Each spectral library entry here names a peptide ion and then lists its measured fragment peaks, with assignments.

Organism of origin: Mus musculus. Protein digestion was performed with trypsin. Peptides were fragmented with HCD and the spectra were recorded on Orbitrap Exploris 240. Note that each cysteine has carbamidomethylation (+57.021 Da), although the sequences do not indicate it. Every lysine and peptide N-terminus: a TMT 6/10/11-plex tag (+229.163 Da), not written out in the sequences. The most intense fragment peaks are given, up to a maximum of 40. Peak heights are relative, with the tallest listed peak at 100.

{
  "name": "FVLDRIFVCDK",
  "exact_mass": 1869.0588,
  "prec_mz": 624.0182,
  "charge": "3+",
  "masses": [110.070, 120.079, 133.041, 136.074, 159.089, 228.104, 230.166, 243.130, 248.177, 376.269, 377.232, 430.758, 473.322, 481.410, 487.302, 491.292, 504.327, 561.349, 583.823, 610.366, 651.323, 704.370, 704.413, 724.405, 747.898, 748.389, 756.896, 795.992, 817.457, 843.479, 856.457, 856.957, 956.559, 1009.519, 1337.656, 1355.654, 1359.016, 1457.534, 1553.791, 1555.786],
  "heights": [23, 82, 13, 31, 20, 61, 100, 15, 25, 94, 20, 18, 15, 13, 18, 18, 23, 24, 37, 21, 53, 41, 17, 13, 35, 20, 28, 13, 31, 46, 14, 71, 21, 20, 14, 16, 13, 14, 22, 21],
  "ion": ["", "imm. F", "imm. C(cam)", "", "", "", "whole tag", "", "", "y1", "b1", "b5^2+", "", "", "b6^2+", "y2", "", "", "y7^2+", "b8^2+", "y3", "", "b4", "", "b10^2+", "", "", "", "", "b5-17", "", "", "b6-17", "", "", "", "", "", "", ""]
}
Certainty: 99%

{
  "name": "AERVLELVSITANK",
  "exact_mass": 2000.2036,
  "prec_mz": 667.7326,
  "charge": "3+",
  "masses": [110.070, 120.079, 173.126, 228.104, 230.167, 248.177, 376.270, 450.272, 464.269, 473.284, 490.311, 506.814, 520.811, 556.347, 561.347, 569.316, 570.344, 599.862, 604.854, 613.859, 656.404, 661.396, 662.393, 670.400, 711.918, 720.922, 775.476, 781.462, 862.505, 910.505, 922.034, 922.533, 927.531, 961.575, 1023.589, 1040.608, 1111.686, 1208.703, 1226.713, 1311.792],
  "heights": [16, 25, 11, 30, 79, 13, 50, 20, 65, 12, 55, 37, 48, 31, 67, 11, 36, 25, 46, 58, 19, 14, 100, 16, 15, 20, 10, 15, 45, 46, 23, 38, 31, 12, 20, 26, 15, 14, 22, 11],
  "ion": ["", "", "", "", "whole tag", "", "y1", "", "b6^2+", "y2-17", "y2", "", "b7^2+", "", "y3", "b3-17", "b8^2+", "", "b9-18^2+", "b9^2+", "", "b10-18^2+", "y4", "b10^2+", "b11-18^2+", "b11^2+", "y5", "b5-17", "y6", "b6-17", "", "", "b6", "y7", "b7-17", "b7", "", "b9-18", "b9", ""]
}
Certainty: 99%